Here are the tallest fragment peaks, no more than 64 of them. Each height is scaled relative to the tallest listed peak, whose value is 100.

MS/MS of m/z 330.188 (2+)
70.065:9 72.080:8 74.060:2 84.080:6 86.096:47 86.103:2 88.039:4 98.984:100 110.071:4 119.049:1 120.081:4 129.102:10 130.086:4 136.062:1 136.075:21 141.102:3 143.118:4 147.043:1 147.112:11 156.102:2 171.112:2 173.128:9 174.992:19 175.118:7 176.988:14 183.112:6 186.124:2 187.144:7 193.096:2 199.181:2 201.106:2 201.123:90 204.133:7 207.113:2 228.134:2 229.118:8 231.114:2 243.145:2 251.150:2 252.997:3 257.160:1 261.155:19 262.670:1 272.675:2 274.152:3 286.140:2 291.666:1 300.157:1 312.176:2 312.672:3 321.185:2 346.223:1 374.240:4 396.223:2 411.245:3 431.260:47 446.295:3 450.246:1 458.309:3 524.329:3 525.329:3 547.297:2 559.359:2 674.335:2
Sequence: DLGLGGK
Assignment confidence: 99%
Elemental formula: C28H50N8O10
Monoisotopic mass: 658.3650 Da
Matched intensity: 50%
Bonds covered: 6 of 6
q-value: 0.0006
Residues whose order the peaks leave open: none
Ions assigned:
| m/z | ion |
|---|---|
| 147.112 | y1 +K |
| 204.133 | y2 +G |
| 261.155 | y3 +G |
| 374.240 | y4 +L |
| 431.260 | y5 +G |
| 272.675 | y6^2 +L |
| 229.118 | b2 +DL |
| 286.140 | b3 +G |
| 129.102 | y1-H2O |
| 130.086 | y1-NH3 |
| 186.124 | y2-H2O |
| 243.145 | y3-H2O |
| 88.039 | a1 |
| 201.123 | a2 |
| 321.185 | prec-H2O^2 |
| 143.118 | internal LG-CO |
| 171.112 | internal LG |
| 228.134 | internal GLG |
| 84.080 | imm(K-NH3) |
| 86.096 | imm(L/I) |

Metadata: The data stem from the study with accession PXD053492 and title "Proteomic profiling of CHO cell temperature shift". Species: Cricetulus griseus. The study asks how lowering culture temperature changes the proteome of a monoclonal antibody-producing CHO-K1 cell line. Shake-flask cultures were grown at 37 °C, and after 48 h some flasks were shifted to 31 °C while the others stayed at 37 °C. Cells were sampled for label-free LC-MS/MS proteomics. Conditions of this sample: strain: CHO-K1 (monoclonal antibody producing); material: cells; medium: SFM-II; treatment: temperature shift to 31 °C. The protease used was trypsin. Acquisition: HCD on Orbitrap Eclipse.